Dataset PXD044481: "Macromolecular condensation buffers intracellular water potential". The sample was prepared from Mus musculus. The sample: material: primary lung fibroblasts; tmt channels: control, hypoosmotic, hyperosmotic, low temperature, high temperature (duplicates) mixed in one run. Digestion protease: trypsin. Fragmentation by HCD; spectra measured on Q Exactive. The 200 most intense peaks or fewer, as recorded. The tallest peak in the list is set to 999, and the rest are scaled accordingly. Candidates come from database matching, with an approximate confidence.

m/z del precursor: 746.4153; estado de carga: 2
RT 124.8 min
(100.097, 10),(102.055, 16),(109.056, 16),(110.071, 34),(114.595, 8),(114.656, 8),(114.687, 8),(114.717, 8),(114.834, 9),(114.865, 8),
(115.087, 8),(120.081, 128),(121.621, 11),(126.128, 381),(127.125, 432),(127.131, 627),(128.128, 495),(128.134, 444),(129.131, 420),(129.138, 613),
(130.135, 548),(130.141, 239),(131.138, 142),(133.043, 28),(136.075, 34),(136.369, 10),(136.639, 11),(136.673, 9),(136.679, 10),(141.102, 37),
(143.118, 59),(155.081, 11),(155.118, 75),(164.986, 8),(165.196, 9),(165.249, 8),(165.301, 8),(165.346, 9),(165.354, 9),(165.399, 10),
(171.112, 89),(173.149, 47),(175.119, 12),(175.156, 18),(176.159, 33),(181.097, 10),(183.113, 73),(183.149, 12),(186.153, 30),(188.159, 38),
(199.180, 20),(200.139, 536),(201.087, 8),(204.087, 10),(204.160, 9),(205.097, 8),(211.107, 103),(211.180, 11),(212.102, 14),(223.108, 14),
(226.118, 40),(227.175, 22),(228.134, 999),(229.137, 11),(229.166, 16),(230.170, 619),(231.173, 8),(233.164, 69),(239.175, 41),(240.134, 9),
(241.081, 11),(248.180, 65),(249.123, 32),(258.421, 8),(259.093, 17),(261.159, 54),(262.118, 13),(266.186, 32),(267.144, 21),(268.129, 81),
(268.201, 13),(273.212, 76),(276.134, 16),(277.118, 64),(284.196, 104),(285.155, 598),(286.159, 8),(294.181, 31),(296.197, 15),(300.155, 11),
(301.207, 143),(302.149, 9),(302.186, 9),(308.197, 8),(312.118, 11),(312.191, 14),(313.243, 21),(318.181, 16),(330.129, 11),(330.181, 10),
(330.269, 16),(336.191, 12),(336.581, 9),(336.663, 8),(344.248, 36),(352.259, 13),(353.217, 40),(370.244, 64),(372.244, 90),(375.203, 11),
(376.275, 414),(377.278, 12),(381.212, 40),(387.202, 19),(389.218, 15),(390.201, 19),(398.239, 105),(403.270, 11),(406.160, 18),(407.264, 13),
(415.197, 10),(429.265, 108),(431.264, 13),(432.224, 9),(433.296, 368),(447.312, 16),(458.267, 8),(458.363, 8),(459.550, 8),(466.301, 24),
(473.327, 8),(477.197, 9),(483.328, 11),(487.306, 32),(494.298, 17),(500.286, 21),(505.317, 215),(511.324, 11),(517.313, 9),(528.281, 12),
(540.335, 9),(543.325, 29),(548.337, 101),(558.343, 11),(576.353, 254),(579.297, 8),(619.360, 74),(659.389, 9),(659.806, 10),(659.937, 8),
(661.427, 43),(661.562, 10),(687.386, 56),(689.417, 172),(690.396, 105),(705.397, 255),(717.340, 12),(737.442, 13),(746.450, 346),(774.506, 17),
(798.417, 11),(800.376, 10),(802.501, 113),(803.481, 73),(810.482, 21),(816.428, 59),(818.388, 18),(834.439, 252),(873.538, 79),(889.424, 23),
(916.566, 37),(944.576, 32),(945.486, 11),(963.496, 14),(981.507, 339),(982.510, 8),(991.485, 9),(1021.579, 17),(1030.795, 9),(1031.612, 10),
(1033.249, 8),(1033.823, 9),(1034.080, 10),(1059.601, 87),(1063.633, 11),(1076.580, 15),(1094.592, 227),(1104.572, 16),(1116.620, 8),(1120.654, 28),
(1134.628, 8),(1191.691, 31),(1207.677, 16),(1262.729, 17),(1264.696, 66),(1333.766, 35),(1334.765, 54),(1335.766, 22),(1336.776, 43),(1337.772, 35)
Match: NIGILFEEAEK(+229.16)
How sure: confident
Other candidates: none
Theoretical neutral mass: 1490.8183 Da
Precursor mass error: -1.5 ppm
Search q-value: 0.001
Protein's organism: Mus musculus
Precursor neutral mass: 1490.816 Da
Order taken from the database: N1-I2
Labelled peaks: 102.055 = imm(E); 120.081 = imm(F); 126.128 = tag reporter; 127.125 = tag reporter; 127.131 = tag reporter; 128.128 = tag reporter; 128.134 = tag reporter; 129.131 = tag reporter; 129.138 = tag reporter; 130.135 = tag reporter; 130.141 = tag reporter; 131.138 = tag reporter; 143.118 = IG-CO internal; 171.112 = IG internal; 199.180 = IL-CO internal; 200.139 = a2; 201.087 = EA internal; 211.107 = b2-NH3; 227.175 = IL internal; 228.134 = b2; 229.137 = b2 isotope; 230.170 = cleaved tag; 231.173 = cleaved tag isotope; 233.164 = LF-CO internal; 241.081 = EE-H2O internal; 249.123 = FE-CO internal; 259.093 = EE internal; 261.159 = LF internal; 267.144 = b3-H2O; 268.129 = b3-NH3; 277.118 = FE internal; 284.196 = IGI internal; 285.155 = b3; 286.159 = b3 isotope; 312.118 = EEA-H2O internal; 330.129 = EEA internal; 370.244 = a4; 376.275 = y1; 377.278 = y1 isotope; 381.212 = b4-NH3; 390.201 = LFE internal; 398.239 = b4; 406.160 = FEE internal; 431.264 = GILF internal; 477.197 = FEEA internal; 483.328 = a5; 487.306 = y2-H2O; 494.298 = b5-NH3; 505.317 = y2; 511.324 = b5; 558.343 = y3-H2O; 576.353 = y3; 687.386 = y4-H2O; 705.397 = y4; 816.428 = y5-H2O; 834.439 = y5; 963.496 = y6-H2O; 981.507 = y6; 982.510 = y6 isotope; 1076.580 = y7-H2O; 1094.592 = y7; 1207.677 = y8; 1264.696 = y9